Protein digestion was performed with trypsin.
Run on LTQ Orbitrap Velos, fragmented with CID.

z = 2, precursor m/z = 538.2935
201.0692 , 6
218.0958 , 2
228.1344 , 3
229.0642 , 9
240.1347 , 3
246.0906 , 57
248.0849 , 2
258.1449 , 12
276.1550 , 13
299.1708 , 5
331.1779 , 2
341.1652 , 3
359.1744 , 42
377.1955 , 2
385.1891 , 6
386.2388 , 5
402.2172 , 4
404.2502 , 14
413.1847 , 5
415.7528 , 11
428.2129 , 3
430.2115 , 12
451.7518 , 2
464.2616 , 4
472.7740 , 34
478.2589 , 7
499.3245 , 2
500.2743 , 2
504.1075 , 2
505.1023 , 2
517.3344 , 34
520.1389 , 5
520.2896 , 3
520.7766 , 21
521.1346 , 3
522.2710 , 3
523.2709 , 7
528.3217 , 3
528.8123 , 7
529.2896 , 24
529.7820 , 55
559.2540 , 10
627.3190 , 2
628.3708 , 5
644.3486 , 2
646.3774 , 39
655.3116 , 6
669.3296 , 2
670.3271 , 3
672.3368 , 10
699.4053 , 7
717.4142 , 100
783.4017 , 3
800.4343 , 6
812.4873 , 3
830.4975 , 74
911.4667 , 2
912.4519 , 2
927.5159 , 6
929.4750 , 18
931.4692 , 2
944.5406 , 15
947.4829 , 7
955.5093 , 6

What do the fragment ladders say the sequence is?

Precursor (2+) at m/z 538.2935: neutral mass 1074.572 Da.

y ladder (C-terminus first), start = water + proton (19.018):
y2 276.1550: +257.1372 = a gap that fits E + K, or R + T (order open)
y3 404.2502: +128.0952 = K
y4 517.3344: +113.0842 = L/I
y5 646.3774: +129.0430 = E
y6 717.4142: +71.0368 = A
y7 830.4975: +113.0833 = L/I
y8 944.5406: +114.0431 = N
Beyond the last y ion, up to the whole peptide (MH+): 131.04 = M

In the b series, reading runs from the N-terminus and begins at a proton (1.007):
b2 246.0906: +245.0833 = a gap that fits M + N (order open)
b3 359.1744: +113.0838 = L/I
b4 430.2115: +71.0371 = A
b5 559.2540: +129.0425 = E
b6 672.3368: +113.0828 = L/I
b7 800.4343: +128.0975 = K
b8 929.4750: +129.0407 = E
From the final b ion to the whole peptide (MH+ minus water): 128.09 = K

Spectrum assigned to MNLAELKEK (calc. 1074.574 Da). Note that the steps do not separate L from I.

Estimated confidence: 0.99
Peak annotations:
- y2+, 276.1550
- y3+, 404.2502
- y4+, 517.3344
- y5+, 646.3774
- y6+, 717.4142
- y7+, 830.4975
- y7++, 415.7528
- y8+, 944.5406
- y8++, 472.7740
- b2+, 246.0906
- b3+, 359.1744
- b4+, 430.2115
- b5+, 559.2540
- b6+, 672.3368
- b7+, 800.4343
- b8+, 929.4750
- y2-H2O+, 258.1449
- y3-H2O+, 386.2388
- y4-H2O+, 499.3245
- y5-H2O+, 628.3708
- y6-H2O+, 699.4053
- y7-H2O+, 812.4873
- y8-NH3+, 927.5159
- y8-NH3++, 464.2616
- b2-NH3+, 229.0642
- b3-H2O+, 341.1652
- b4-NH3+, 413.1847
- b6-NH3+, 655.3116
- b7-NH3+, 783.4017
- b8-H2O+, 911.4667
- b8-NH3+, 912.4519
- a2+, 218.0958
- a3+, 331.1779
- a4+, 402.2172
- p-H2O++, 529.2896
- p-NH3++, 529.7820
- int(NL), 228.1344
- int(NLA), 299.1708
- int(NLAE), 428.2129
- int(ELKE), 500.2743